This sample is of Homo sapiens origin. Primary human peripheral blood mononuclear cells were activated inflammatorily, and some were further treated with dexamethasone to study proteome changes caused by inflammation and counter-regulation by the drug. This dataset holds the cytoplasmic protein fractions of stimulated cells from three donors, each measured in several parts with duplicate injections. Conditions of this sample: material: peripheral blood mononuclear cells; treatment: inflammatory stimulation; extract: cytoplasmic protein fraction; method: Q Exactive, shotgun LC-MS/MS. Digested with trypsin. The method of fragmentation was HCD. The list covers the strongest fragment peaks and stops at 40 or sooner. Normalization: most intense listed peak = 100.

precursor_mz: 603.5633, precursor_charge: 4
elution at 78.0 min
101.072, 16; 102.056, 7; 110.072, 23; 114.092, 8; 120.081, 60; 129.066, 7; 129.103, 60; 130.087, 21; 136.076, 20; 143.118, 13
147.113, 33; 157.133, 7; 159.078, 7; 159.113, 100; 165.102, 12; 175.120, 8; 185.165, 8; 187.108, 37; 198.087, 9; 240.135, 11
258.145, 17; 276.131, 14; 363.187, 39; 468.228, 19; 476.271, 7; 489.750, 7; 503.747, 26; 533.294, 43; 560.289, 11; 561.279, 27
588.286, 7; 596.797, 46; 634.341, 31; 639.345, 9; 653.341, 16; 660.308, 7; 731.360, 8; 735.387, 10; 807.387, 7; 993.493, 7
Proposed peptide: SVFQGHVTHQALVGTNTTGISEK, probability 99%
Precursor error: +0.0 ppm; Matched intensity: 74%; Cleavages seen: 11 of 22; From protein: Interferon-induced protein 44 (IFI44, Q8TCB0); Protein positions: 208-230; Taxon: Homo sapiens; Residues whose order the peaks leave open: S1-V2, F3-H9, V13-N16, S21-E22
Ions assigned:
- 101.072: immonium Q
- 102.056: immonium E
- 110.072: immonium H
- 120.081: immonium F
- 129.103: y1-H2O
- 130.087: y1-NH3
- 147.113: y1
- 159.078: GT internal
- 159.113: a2
- 187.108: b2
- 258.145: y2-H2O
- 363.187: y3
- 476.271: y4
- 533.294: y5
- 561.279: b10++
- 588.286: b11-NH3++
- 596.797: b11++
- 634.341: y6
- 653.341: b12++
- 735.387: y7
- 993.493: b9